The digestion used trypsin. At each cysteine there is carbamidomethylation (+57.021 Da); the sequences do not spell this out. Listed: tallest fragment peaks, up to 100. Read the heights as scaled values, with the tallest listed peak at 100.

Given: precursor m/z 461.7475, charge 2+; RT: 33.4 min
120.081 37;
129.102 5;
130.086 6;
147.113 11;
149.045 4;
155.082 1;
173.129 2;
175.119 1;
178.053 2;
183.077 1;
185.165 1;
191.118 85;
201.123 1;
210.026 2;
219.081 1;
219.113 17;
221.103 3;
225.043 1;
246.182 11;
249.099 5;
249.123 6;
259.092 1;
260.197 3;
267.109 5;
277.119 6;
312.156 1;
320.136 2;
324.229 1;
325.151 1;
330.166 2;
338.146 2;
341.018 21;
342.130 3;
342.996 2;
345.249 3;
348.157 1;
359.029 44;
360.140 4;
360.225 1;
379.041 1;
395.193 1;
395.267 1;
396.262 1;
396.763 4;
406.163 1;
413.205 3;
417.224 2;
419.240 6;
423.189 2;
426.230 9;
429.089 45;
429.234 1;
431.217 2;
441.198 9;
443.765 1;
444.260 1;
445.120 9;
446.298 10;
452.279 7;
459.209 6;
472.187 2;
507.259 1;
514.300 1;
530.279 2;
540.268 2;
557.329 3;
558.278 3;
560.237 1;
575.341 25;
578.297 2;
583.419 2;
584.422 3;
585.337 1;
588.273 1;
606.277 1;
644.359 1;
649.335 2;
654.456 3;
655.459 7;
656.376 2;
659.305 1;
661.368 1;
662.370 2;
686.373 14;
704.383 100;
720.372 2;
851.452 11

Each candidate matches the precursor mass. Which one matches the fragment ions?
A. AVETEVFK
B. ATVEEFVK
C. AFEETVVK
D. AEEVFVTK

Option C. Matched fragment ions of the b and y series: 3 for A, 4 for B, 10 for C and 3 for D.

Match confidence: 0.99
Annotation: 147.113 y1, 246.182 y2, 345.249 y3, 446.298 y4, 575.341 y5, 704.383 y6, 851.452 y7, 426.230 y7++, 219.113 b2, 348.157 b3, 129.102 y1-H2O, 130.086 y1-NH3, 557.329 y5-H2O, 686.373 y6-H2O, 417.224 y7-H2O++, 560.237 b5-H2O, 659.305 b6-H2O, 191.118 a2, 173.129 int TV-CO, 201.123 int TV, 249.123 int FE-CO, 259.092 int EE, 277.119 int FE, 312.156 int ETV-H2O, 330.166 int ETV, 342.130 int EET-H2O, 360.140 int EET, 406.163 int FEE, 429.234 int ETVV, 459.209 int EETV, 120.081 imm. F
Probably mixed in: EHAPLIIK (2+), giving 260.197 y2, 267.109 b2, 338.146 b3, 583.419 y5, 654.456 y6, 661.368 b6